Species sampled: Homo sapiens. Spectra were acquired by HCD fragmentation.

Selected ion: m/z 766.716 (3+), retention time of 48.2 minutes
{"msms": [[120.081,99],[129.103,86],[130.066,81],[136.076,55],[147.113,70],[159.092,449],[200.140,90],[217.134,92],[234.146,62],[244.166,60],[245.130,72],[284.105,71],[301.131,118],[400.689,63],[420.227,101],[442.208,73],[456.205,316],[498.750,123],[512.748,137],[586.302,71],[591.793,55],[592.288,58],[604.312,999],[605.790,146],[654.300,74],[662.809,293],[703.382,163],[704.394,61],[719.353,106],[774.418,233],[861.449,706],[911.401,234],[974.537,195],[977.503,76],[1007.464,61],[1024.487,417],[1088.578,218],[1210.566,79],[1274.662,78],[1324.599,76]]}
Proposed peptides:
#1 PFAEHSNQLWNISAVPSWSK (prob. 99%)
Backbone bonds with an ion: 12 of 19
From protein: Serine/threonine-protein phosphatase 2A activator (PTPA, Q15257)
Location: 302-321
Species: Homo sapiens
Neutral mass: 2297.126 Da
Order taken from the database: P1-F2, A3-Q8, P16-S17
Ion assignments: 604.312 is y5+; 861.449 is y8+; 159.092 is imm(W); 1024.487 is b9+; 456.205 is b8++; 662.809 is b11++; 911.401 is b8+; 774.418 is y7+; 1088.578 is y10+; 974.537 is y9+; 703.382 is y6+; 605.790 is b10++; 512.748 is b9++; 301.131 is int(WN); 719.353 is b12++; 420.227 is y3+; 120.081 is imm(F); 217.134 is a2+; 129.103 is y1-H2O+; 1210.566 is b10+; 1274.662 is y11+; 1324.599 is b11+; 654.300 is b11-NH3++; 245.130 is b2+; 586.302 is y5-H2O+; 147.113 is y1+; 234.146 is y2+; 1007.464 is b9-NH3+